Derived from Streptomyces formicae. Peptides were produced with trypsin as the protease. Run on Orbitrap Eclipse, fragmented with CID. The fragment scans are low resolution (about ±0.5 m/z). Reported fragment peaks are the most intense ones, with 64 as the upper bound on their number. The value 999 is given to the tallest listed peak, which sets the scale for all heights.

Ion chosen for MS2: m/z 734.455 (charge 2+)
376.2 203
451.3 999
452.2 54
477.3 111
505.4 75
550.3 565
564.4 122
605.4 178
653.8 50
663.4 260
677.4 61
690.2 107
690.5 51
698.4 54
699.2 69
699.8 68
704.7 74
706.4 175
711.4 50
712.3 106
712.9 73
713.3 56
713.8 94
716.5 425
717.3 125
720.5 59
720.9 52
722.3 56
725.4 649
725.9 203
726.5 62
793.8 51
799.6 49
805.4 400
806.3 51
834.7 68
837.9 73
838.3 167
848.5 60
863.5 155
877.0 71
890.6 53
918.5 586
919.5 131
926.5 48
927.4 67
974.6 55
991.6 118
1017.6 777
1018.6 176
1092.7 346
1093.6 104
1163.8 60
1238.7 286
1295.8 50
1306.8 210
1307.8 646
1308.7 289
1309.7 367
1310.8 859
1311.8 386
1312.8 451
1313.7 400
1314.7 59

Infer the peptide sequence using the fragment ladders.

The precursor at m/z 734.455 with charge 2+ has a neutral mass of 1466.895 Da.

y series, read from the C-terminus, starting from water plus a proton (19.018):
y1 451.3: +432.3 = K(+304.21)
y2 550.3: +99.0 = V
y3 663.4: +113.1 = L/I
y5 863.5: +200.1 = perhaps A + E, or L/I + S, or T + V (order unknown)
y6 991.6: +128.1 = Q
y7 1092.7: +101.1 = T
Remainder from the last y ion to MH+: 375.2 = A with the terminal +304.21

The b-ion series, read from the N-terminus, with a start of 1.007 (one proton):
b1 376.2: +375.2 = A with the terminal +304.21
b2 477.3: +101.1 = T
b3 605.4: +128.1 = Q
b5 805.4: +200.0 = perhaps A + E, or L/I + S, or T + V (order unknown)
b6 918.5: +113.1 = L/I
b7 1017.6: +99.1 = V
What is left from the last b ion to MH+ less water: 432.3 = K(+304.21)

That gives (tmtpro)-ATQ<200.0>LVK(tmtpro); these steps do not settle the rest. Mass does not tell L from I, so L stands for either.

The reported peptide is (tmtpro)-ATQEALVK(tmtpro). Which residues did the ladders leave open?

EA accounts for the 200.0 gap (calc. 200.080).
Peptide mass: 1466.895 Da (calculated).

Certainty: confident, 99%
Matched peaks:
- b1, 376.2
- y1, 451.3
- y1 isotope, 452.2
- b2, 477.3
- y2, 550.3
- b3, 605.4
- y3, 663.4
- a4, 706.4
- precursor-H2O++, 725.4
- b5, 805.4
- b5 isotope, 806.3
- y5, 863.5
- a6, 890.6
- b6, 918.5
- b6 isotope, 919.5
- y6-NH3, 974.6
- y6, 991.6
- b7, 1017.6
- b7 isotope, 1018.6
- y7, 1092.7
- y7 isotope, 1093.6